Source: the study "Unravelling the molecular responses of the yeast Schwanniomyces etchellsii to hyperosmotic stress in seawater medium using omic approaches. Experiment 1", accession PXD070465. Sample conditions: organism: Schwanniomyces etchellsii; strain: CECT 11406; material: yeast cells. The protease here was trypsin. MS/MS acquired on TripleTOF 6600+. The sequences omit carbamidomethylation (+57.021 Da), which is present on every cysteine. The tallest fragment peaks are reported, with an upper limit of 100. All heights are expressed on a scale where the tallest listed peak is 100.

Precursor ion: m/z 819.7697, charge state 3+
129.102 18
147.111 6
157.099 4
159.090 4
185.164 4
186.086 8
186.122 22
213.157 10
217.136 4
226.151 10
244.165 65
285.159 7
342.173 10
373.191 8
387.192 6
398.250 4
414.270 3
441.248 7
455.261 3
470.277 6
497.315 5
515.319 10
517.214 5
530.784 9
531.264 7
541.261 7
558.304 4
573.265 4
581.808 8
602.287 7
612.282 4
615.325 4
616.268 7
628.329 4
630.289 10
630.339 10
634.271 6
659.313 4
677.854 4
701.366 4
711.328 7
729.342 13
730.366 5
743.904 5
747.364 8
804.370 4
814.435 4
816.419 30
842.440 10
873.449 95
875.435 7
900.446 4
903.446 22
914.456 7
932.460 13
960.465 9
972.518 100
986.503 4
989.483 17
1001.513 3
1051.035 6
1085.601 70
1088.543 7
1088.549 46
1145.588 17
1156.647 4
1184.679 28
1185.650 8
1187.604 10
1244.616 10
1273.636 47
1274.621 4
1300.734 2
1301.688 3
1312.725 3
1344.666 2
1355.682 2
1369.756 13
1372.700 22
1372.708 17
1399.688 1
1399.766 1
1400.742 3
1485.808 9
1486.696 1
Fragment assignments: 972.52 -> y9, 873.45 -> y8, 1085.60 -> y10, 244.17 -> y2, 1273.64 -> b12, 1088.55 -> b10, 816.42 -> y7, 1184.68 -> y11, 186.12 -> b2, 129.10 -> y1-H2O, 989.48 -> b9, 1145.59 -> b11, 1372.71 -> b13, 1369.76 -> y13, 932.46 -> b8, 630.34 -> y6, 515.32 -> y5, 1485.81 -> b14, 186.09 -> int. GQ, 914.46 -> b8-H2O, 147.11 -> y1, 1051.04 -> b20^2+, 497.32 -> y5-H2O, 159.09 -> imm(W), 558.30 -> b5, 677.85 -> b13-H2O^2+, 414.27 -> y4, 1312.73 -> y12, 1355.68 -> b13-NH3
Assignment: GKPFQCTIGVGQVIVGWDTGIPK - 0.99
Modified residues: only the fixed ones | Molecular formula: C112H177N29O31S | Share of listed intensity explained: 65% | Bond coverage: 17 of 22 | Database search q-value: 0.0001